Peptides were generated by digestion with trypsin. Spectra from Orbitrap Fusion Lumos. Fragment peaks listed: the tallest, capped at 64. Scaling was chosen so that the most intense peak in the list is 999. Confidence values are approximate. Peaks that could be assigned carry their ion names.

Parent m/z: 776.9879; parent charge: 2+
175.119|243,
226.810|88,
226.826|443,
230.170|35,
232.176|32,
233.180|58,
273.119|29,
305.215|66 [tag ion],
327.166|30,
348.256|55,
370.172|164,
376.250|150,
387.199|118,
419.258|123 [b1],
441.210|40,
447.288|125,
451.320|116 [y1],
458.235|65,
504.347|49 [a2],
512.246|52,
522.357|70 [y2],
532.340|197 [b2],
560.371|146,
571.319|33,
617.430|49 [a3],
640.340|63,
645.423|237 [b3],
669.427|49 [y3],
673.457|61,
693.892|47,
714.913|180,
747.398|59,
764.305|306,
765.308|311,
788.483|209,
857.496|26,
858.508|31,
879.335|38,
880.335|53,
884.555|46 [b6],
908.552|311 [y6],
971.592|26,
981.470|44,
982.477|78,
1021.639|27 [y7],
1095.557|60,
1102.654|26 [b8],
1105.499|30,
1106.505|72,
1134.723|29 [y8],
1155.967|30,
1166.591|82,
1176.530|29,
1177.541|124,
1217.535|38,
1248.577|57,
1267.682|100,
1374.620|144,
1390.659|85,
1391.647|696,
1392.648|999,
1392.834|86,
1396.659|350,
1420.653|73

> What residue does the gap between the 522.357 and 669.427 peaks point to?
It works out to 147.070, which fits phenylalanine (F) (residue mass 147.068).

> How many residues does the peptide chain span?
It has 9 residues.

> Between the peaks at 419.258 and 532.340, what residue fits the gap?
Between the peaks lies a gap of 113.082, matching leucine or isoleucine (L/I), for which the residue mass is 113.084.

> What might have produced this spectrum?
(+304.21)-NLLPAAFAK(+304.21), probability 0.99

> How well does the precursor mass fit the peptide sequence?
Theoretical m/z 776.9890; mass error -1.4 ppm.

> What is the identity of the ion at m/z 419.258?
For m/z 419.258, the assignment is b1: the first residue (N), charge 1+.